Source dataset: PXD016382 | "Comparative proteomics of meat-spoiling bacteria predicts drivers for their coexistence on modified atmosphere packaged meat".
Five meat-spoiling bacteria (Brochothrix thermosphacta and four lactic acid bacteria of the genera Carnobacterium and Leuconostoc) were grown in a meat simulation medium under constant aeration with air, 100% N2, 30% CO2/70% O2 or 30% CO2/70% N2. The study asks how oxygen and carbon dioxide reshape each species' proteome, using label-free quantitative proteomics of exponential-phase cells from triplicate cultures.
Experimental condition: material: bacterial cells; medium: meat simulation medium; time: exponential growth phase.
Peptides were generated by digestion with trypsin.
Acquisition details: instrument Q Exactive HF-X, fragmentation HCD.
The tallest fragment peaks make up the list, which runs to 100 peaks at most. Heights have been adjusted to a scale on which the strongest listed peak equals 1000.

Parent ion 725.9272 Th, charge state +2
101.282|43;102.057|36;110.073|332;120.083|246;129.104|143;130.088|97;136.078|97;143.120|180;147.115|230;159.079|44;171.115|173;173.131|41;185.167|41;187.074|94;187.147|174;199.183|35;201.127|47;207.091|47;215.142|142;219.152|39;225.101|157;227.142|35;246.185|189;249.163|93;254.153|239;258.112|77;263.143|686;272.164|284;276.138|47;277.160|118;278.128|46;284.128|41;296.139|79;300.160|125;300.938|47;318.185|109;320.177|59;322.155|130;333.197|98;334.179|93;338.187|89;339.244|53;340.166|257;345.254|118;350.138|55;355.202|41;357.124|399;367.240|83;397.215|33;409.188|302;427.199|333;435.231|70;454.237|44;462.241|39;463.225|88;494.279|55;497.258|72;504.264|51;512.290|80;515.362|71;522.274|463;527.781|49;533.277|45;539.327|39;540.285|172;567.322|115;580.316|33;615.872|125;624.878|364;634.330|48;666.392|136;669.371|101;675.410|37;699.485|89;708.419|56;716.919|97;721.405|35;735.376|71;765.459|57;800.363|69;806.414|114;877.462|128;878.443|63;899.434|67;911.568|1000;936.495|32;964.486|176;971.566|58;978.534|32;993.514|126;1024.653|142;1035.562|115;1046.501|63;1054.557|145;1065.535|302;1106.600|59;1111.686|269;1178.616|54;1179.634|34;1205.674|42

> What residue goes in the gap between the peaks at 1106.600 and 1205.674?
Between the peaks lies a gap of 99.074, matching valine (V), for which the residue mass is 99.068.

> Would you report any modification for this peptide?
No modification to report.

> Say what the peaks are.
immonium H (110.073), y1-H2O (129.104), y1-NH3 (130.088), y1 (147.115), internal DA-CO (159.079), internal SI-CO (173.131), internal DA (187.074), internal SI (201.127), internal HS-H2O (207.091), internal HS (225.101), y2 (246.185), internal PDA (284.128), internal DAL (300.160), internal HSI-H2O (320.177), b3-H2O (322.155), internal HSI (338.187), b3 (340.166), y3 (345.254), internal IPDA (397.215), b4-H2O (409.188), b4 (427.199), internal PDALG (454.237), b10^2 (497.258), a5 (512.290), y5 (515.362), b5-H2O (522.274), b5 (540.285), internal PDALGI (567.322), y12-H2O^2 (615.872), y12^2 (624.878), y13-H2O^2 (666.392), y7 (699.485), precursor-H2O^2 (716.919), y9 (911.568), b9 (936.495), b10 (993.514), y10 (1024.653), b11 (1106.600), y11 (1111.686), b12 (1205.674)

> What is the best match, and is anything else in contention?
1. TTHSIPDALGIVVK 99%
Further peaks fit a co-eluting peptide: GITITSAATTAEWK/2 at m/z 725.39, with b2 (171.115), b3 (272.164), y2 (333.197), y3 (462.241), y4 (533.277), y5 (634.330), y6 (735.376), y7 (806.414), y9 (964.486), y10 (1065.535), y11 (1178.616)